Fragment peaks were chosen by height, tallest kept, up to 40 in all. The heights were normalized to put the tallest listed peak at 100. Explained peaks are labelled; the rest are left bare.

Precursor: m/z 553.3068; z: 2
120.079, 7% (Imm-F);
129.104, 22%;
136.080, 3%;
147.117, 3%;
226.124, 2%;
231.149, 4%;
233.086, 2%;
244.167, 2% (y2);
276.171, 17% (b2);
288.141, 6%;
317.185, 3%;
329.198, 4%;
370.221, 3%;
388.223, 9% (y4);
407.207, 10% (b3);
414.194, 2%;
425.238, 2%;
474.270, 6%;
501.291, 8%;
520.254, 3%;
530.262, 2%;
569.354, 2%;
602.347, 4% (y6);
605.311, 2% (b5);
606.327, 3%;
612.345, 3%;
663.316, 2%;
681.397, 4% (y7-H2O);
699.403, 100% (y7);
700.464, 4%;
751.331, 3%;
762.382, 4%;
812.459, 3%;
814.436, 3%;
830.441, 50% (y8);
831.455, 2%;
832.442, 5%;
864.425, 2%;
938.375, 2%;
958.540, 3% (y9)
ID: FKMPTISGPK
Match confidence: 0.50
Competing matches: FKMPTLSGPK, probability 0.50
These differ only by I and L, which have the same mass.
Neutral mass: 1104.599 Da

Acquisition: The analysed material came from Cyprinus carpio. The sample: material: skin mucus; treatment: non-exposed control; group: non-exposed control. The proteins were cleaved with trypsin. Instrument = TripleTOF 5600.